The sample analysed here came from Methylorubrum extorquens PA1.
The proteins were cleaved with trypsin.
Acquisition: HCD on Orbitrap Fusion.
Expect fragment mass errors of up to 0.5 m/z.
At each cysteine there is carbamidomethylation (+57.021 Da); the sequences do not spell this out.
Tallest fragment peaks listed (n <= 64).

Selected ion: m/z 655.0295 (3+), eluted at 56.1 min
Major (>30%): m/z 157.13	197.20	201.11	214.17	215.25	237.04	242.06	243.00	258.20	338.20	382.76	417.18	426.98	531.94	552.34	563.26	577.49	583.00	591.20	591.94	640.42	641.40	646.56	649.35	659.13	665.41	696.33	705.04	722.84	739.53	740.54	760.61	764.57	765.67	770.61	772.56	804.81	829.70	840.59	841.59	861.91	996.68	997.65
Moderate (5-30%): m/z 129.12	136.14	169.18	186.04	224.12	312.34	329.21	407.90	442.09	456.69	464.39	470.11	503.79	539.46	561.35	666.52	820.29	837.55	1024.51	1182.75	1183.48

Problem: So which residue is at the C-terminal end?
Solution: It is arginine (R).

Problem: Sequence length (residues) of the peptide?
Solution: 19 residues.

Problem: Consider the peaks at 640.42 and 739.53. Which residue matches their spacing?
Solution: The observed gap, 99.11, agrees with the residue mass of valine (V), 99.07.

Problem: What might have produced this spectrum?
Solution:
1) QILAEGAVGQGVTVTLNHR - confident

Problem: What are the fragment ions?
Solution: 312.34 is y2, 503.79 is b11-H2O++, 539.46 is y4, 563.26 is y10++, 640.42 is y5, 649.35 is prec-H2O+++, 665.41 is b7-H2O, 705.04 is y14++, 739.53 is y6, 764.57 is b8-H2O, 840.59 is y7, 861.91 is y17++, 996.68 is y9, 997.65 is y9 isotope, 1024.51 is b11